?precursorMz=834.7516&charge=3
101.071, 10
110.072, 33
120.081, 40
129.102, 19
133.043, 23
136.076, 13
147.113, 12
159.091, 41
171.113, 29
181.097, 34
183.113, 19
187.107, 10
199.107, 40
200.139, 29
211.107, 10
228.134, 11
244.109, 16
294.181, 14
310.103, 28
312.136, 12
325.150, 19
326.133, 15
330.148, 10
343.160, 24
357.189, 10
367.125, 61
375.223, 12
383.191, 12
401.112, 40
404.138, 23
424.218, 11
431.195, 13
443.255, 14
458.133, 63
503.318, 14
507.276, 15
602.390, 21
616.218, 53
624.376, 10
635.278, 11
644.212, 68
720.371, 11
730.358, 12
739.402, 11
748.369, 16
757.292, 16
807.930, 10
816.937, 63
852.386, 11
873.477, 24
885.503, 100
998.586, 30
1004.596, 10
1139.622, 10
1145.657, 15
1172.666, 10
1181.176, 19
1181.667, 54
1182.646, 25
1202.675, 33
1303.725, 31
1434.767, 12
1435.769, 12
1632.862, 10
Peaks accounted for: y8 885.503, b5 644.212, y15++ 816.937, b4 458.133, a5 616.218, immonium W 159.091, PT internal 199.107, b3 401.112, immonium F 120.081, PT-H2O internal 181.097, y11 1202.675, y12 1303.725, y9 998.586, PT-CO internal 171.113, y16++ 873.477, immonium C(cam) 133.043, C(cam)GW internal 404.138, y5 602.390, y1-H2O 129.102, b6 757.292, GW internal 244.109, y10 1145.657, y4 503.318, y8++ 443.255, PTMT internal 431.195, y13 isotope 1435.769, y1 147.113, PTM-H2O internal 312.136, PADV internal 383.191, y13 1434.767, y3 375.223, immonium Q 101.071, PTM internal 330.148, y15-H2O++ 807.930, y15 1632.862, GWL internal 357.189
Top candidate: (pyro)-QEC(cam)GWLLPTMTGFLPADVKLDK (prob. 99%)
Calculated mass: 2501.2335 Da; Precursor mass error: -0.2 ppm; Intensity explained: 65%; Bonds covered: 15 of 21; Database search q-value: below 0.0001; Taxon: Mus musculus; Observed mass: 2501.233 Da; Stretches of unproven order: Q1-C3, P8-T9, P15-D17, L20-D21

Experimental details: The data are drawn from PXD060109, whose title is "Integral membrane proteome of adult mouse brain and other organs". The sample analysed here came from Mus musculus. Conditions of this sample: genotype: wild type; material: kidney; extract: integral membrane fraction (carbonate-extracted); time: adult. Digestion of the proteins employed trypsin.